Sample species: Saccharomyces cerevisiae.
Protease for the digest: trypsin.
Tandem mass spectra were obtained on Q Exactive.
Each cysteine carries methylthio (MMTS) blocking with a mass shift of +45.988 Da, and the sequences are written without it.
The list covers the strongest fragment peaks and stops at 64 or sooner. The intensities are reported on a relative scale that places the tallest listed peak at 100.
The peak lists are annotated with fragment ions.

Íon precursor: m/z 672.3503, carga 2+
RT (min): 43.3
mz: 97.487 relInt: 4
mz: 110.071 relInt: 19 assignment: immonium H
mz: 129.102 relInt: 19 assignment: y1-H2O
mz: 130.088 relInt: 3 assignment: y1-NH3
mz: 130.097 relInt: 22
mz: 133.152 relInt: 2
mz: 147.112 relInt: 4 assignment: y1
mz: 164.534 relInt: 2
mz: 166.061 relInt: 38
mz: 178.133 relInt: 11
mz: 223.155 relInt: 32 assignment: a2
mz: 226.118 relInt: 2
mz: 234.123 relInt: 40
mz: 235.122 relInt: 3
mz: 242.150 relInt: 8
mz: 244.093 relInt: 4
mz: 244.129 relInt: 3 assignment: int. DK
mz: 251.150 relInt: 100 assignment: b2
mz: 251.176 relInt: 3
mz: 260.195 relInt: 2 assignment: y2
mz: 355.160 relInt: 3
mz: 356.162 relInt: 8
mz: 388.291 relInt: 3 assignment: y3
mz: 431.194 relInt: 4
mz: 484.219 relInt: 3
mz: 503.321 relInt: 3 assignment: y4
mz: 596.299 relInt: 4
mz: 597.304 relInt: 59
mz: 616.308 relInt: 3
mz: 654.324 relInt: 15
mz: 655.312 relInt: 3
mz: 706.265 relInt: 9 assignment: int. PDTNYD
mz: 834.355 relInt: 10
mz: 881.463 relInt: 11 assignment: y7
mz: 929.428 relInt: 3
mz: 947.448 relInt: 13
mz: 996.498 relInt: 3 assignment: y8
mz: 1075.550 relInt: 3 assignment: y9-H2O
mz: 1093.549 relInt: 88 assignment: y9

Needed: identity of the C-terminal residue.
K (lysine).

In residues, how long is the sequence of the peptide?
Number of residues: 11.

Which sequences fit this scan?
LHPDTNYDKIK 99%

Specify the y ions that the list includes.
y1, y2, y3, y4, y7, y8 and y9.

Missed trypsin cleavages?
The number of missed sites is 1: after K9.

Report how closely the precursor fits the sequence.
Error in ppm: -1.5 (calculated m/z 672.3513).

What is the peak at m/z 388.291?
Ion y3 is the peak at m/z 388.291: the last 3 residues (KIK), charge 1+.